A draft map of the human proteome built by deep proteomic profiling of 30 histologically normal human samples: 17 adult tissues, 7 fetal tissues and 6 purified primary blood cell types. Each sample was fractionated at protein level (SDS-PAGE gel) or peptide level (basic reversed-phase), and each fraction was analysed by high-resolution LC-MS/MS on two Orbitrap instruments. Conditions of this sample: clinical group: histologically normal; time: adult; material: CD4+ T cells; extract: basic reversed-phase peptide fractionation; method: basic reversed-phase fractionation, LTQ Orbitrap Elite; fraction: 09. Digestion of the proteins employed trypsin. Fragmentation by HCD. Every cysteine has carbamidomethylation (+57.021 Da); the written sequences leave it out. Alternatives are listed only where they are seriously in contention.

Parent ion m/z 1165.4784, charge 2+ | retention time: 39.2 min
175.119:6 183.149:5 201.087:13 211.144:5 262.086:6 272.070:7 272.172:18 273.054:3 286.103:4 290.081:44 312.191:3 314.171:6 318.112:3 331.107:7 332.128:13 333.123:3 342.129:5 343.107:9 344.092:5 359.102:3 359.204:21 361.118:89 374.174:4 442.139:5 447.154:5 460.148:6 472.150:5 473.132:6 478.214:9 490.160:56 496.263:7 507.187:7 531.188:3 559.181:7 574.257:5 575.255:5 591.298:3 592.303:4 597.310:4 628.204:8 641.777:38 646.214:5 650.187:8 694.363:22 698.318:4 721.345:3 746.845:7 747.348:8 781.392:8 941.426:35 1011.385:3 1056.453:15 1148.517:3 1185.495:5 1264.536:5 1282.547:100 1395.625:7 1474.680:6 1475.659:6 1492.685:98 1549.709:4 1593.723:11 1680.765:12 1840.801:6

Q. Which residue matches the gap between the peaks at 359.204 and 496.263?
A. gap=137.059; residue=histidine (H); residue mass=137.059

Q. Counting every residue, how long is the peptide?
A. Number of residues: 20.

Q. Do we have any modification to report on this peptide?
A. Yes, as follows: carbamylation on the N-terminus.

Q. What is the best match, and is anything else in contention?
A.
- [Carbamyl]-DMAECSTPLPEDCSPTHSPR, 99%

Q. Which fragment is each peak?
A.
175.119: y1
183.149: internal PL-CO
201.087: internal AE
211.144: internal PL
262.086: a2
272.070: b2-H2O
272.172: y2
290.081: b2
312.191: internal TPL
332.128: internal MAE
333.123: a3
342.129: internal PED
343.107: b3-H2O
359.204: y3
361.118: b3
460.148: internal DCSP
472.150: b4-H2O
490.160: b4
496.263: y4
597.310: y5
641.777: y11²⁺
650.187: b5
694.363: y6
698.318: y12²⁺
746.845: y13²⁺
747.348: y13²⁺+i
781.392: y7
941.426: y8
1056.453: y9
1185.495: y10
1264.536: y11-H2O
1282.547: y11
1395.625: y12
1474.680: y13-H2O
1475.659: y13-NH3
1492.685: y13
1593.723: y14
1680.765: y15
1840.801: y16

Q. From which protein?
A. A-kinase anchor protein 13 (AKAP13, Q12802), residues 2385 to 2404.

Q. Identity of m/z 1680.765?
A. The annotation at m/z 1680.765 is y15, which stands for the last 15 residues (STPLPEDCSPTHSPR), charge 1+.

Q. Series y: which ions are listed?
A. y1, y2, y3, y4, y5, y6, y7, y8, y9, y10, y11, y12, y13, y14, y15 and y16.